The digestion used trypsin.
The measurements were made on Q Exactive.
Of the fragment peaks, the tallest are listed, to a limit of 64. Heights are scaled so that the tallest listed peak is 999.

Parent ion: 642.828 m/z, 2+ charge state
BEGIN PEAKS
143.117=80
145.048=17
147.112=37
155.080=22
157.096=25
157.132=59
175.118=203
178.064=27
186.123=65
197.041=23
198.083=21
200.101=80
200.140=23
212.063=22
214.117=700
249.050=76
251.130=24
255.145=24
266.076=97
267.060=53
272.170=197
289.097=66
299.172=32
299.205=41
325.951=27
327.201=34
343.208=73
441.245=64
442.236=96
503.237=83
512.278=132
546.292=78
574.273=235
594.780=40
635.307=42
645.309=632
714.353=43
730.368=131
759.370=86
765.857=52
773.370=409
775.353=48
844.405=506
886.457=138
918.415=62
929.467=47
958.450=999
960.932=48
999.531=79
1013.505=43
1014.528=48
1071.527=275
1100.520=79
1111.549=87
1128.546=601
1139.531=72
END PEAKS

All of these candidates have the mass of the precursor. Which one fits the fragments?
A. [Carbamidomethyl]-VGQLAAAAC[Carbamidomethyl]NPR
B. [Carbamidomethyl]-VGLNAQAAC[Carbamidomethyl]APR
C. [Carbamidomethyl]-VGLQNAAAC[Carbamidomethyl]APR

Which one? B, [Carbamidomethyl]-VGLNAQAAC[Carbamidomethyl]APR. Matched b and y ion counts: 7 for A, 16 for B and 12 for C.

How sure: 0.85
Assignments: 175.118 [y1], 272.170 [y2], 343.208 [y3], 503.237 [y4], 574.273 [y5], 645.309 [y6], 773.370 [y7], 844.405 [y8], 958.450 [y9], 1071.527 [y10], 1128.546 [y11], 157.096 [b1], 214.117 [b2], 327.201 [b3], 441.245 [b4], 512.278 [b5], 255.145 [y2-NH3], 186.123 [a2], 299.205 [a3], 200.101 [AQ internal], 299.172 [LNA internal]